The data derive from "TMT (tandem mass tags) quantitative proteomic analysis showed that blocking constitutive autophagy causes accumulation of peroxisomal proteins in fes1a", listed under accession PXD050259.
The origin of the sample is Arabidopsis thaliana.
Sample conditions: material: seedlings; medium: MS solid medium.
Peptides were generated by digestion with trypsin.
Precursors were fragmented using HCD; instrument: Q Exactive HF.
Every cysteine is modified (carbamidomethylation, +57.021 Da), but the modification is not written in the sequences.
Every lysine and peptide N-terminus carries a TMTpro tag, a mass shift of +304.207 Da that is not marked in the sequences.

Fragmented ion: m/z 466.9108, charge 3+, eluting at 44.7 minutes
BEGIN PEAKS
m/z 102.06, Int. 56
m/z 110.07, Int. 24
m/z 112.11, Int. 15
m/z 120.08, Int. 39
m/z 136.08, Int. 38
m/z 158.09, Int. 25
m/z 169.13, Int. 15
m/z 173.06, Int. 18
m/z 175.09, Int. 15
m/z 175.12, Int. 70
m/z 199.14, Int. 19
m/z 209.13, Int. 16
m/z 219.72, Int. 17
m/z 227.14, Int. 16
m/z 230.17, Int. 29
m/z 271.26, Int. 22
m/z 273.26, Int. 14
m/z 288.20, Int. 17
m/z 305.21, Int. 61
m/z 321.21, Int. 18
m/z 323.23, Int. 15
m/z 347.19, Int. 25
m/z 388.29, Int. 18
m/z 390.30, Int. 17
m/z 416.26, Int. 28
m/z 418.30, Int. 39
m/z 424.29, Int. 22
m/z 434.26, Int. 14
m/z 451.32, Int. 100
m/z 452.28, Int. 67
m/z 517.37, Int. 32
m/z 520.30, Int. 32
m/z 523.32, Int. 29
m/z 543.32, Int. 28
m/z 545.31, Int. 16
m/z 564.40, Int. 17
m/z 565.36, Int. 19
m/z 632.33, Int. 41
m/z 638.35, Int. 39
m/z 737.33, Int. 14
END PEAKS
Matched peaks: {"175.12": "y1", "288.20": "y2", "416.26": "y3", "545.31": "y4", "632.33": "y5", "452.28": "b1", "523.32": "b2", "638.35": "b3", "158.09": "y1-NH3", "424.29": "a1", "102.06": "imm. E", "120.08": "imm. F", "305.21": "cleaved tag"}
Best match: FADESEQIR
P(correct): 0.99
PTMs: only the fixed ones | Chemical formula: C54[13C]7H96N14[15N]2O21 | Calculated monoisotopic mass: 1397.7111 Da | Precursor error: -0.4 ppm | Matched intensity: 44% | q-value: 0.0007 | Measured neutral mass: 1397.711 Da